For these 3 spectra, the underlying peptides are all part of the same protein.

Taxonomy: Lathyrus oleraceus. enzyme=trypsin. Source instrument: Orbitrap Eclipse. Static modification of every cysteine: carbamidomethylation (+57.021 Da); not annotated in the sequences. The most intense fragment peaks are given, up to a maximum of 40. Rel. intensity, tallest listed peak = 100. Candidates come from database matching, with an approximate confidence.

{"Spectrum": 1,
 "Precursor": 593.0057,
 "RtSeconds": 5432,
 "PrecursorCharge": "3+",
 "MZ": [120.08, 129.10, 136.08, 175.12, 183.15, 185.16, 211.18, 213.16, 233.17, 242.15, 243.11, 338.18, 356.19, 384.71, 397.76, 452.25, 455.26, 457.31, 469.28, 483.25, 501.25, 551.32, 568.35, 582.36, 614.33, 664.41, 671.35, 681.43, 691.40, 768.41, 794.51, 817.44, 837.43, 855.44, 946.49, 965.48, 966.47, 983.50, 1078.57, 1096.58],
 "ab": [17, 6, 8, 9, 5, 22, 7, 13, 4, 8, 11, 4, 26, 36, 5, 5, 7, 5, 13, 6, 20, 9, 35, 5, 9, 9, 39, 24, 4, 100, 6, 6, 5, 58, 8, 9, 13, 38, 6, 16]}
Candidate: IVINQILQSPGIYYR, probability 99%
Fragment ions: y(6) (768.41) | y(7) (855.44) | y(5) (671.35) | y(8) (983.50) | y(6)^2+ (384.71) | b(5) (568.35) | internal INQ (356.19) | b(6) (681.43) | a(2) (185.16) | y(3) (501.25) | y(9) (1096.58) | internal INQI (469.28) | b(2) (213.16) | y(8)-NH3 (966.47) | internal NQ (243.11) | y(8)-H2O (965.48) | b(5)-NH3 (551.32) | y(1) (175.12) | b(6)-NH3 (664.41) | y(4) (614.33) | immonium Y (136.08) | internal QI (242.15) | internal VINQ (455.26) | y(8)-H2O^2+ (483.25) | y(9)-H2O (1078.57) | b(7) (794.51) | y(7)-H2O (837.43) | y(2) (338.18)

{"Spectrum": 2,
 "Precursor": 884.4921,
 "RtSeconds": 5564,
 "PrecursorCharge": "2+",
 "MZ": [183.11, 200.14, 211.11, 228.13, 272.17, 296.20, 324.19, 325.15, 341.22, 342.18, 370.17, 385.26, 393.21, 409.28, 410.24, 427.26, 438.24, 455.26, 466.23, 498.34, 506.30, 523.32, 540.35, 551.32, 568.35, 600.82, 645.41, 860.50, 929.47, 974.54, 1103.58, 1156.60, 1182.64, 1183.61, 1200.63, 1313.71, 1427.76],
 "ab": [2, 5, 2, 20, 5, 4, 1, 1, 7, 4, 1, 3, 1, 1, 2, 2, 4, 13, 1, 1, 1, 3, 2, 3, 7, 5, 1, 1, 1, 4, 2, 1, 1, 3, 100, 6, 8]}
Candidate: LNINIPENNTFLLPR, probability 99%
Fragment ions: y(10) (1200.63) | b(2) (228.13) | b(4) (455.26) | y(12) (1427.76) | b(3) (341.22) | b(5) (568.35) | y(11) (1313.71) | y(2) (272.17) | y(10)^2+ (600.82) | a(2) (200.14) | y(8) (974.54) | internal NIN (342.18) | b(4)-NH3 (438.24) | b(5)-NH3 (551.32) | y(10)-NH3 (1183.61) | y(3) (385.26) | a(5) (540.35) | b(2)-NH3 (211.11) | y(9) (1103.58) | a(4) (427.26) | y(10)-H2O (1182.64) | y(4) (498.34) | y(7) (860.50) | b(3)-NH3 (324.19) | y(5) (645.41)

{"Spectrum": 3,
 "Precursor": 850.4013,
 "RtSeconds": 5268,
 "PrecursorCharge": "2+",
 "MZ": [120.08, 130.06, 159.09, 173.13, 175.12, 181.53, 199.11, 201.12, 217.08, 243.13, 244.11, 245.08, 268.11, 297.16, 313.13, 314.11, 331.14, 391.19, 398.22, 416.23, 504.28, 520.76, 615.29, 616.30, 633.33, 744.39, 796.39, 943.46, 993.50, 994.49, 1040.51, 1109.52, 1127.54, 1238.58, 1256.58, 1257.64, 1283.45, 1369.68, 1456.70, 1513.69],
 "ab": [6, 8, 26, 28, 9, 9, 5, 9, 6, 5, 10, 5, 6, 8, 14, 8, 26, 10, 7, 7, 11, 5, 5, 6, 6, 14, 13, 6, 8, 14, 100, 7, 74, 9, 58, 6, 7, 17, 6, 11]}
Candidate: WGSIESPFYEISER, probability 99%
Fragment ions: y(8) (1040.51) | y(9) (1127.54) | y(10) (1256.58) | internal SI-CO (173.13) | b(3) (331.14) | immonium W (159.09) | y(11) (1369.68) | b(3)-H2O (313.13) | y(6) (796.39) | y(4) (504.28) | y(3) (391.19) | b(2) (244.11) | internal SI (201.12) | y(1) (175.12) | y(10)-H2O (1238.58) | y(9)-H2O (1109.52) | immonium F (120.08) | y(5) (633.33) | y(7) (943.46) | y(5)-NH3 (616.30) | y(12) (1456.70) | internal ES (217.08) | y(8)^2+ (520.76) | internal IE (243.13)

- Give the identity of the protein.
  DNA-directed RNA polymerase subunit beta (rpoB, D5MAK7, Pisum sativum).

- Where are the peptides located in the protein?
  IVINQILQSPGIYYR (121-135), LNINIPENNTFLLPR (270-284), WGSIESPFYEISER (447-460).

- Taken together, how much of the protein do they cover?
  The protein has 1070 residues and they cover 44 of them (4%).